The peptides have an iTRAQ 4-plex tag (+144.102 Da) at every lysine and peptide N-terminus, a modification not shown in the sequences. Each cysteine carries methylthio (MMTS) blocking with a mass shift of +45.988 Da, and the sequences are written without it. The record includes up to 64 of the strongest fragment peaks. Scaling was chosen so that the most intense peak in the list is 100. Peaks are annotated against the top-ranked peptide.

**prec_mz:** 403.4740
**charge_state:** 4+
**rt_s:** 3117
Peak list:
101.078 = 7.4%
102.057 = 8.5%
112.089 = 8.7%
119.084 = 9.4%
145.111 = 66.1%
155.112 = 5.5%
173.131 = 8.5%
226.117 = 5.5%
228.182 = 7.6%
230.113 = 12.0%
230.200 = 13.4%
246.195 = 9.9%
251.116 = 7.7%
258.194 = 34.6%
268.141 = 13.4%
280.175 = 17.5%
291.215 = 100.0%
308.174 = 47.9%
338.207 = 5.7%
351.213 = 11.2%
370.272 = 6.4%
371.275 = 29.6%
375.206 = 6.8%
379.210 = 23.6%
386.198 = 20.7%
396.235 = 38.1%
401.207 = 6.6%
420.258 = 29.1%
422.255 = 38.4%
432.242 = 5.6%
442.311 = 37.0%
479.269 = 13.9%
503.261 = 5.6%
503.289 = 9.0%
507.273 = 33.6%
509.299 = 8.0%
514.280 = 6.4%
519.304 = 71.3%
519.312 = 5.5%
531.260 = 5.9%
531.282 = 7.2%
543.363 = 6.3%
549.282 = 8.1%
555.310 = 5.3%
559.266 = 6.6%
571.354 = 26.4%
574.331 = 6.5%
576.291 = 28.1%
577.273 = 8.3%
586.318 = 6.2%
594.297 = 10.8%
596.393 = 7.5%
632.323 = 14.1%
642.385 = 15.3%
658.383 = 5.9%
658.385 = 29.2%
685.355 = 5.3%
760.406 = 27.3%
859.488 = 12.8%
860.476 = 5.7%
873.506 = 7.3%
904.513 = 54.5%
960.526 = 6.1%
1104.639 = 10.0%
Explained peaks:
ion	m/z
y_1 +K	291.22
y_2 +M	422.26
y_3 +P	519.31
y_4²⁺ +R	338.21
y_6 +TQ	904.51
y_7²⁺ +L	509.30
y_8 +S	1104.64
b_1 +Y	308.17
b_2 +A	379.21
b_3 +Q	507.27
b_4 +S	594.30
y_4-NH3	658.38
b_4-H2O	576.29
b_4-NH3	577.27
b_9-H2O²⁺	586.32
a_1	280.18
a_2	351.21
a_3	479.27
cleaved tag	145.11
Sequence: YAQSLTQRPMK
P(correct): 0.99
Other candidates: none in contention
Molecular formula: C65[13C]6H119N19[15N]2O19S
Calculated monoisotopic mass: 1609.8854 Da
Intensity explained: 44%
Bond coverage: 9 of 10
Protein's organism: Acidithiobacillus ferrooxidans
Precursor neutral mass: 1609.867 Da

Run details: organism=Acidithiobacillus ferrooxidans ATCC 53993. Sample details: strain: ATCC 53993; material: cells; itraq mix: control (114), adapted to 100 mM CdSO4 (115), 60 min shock in 75 mM CdSO4 (116). Proteolysis: trypsin. Instrument used: TripleTOF 5600.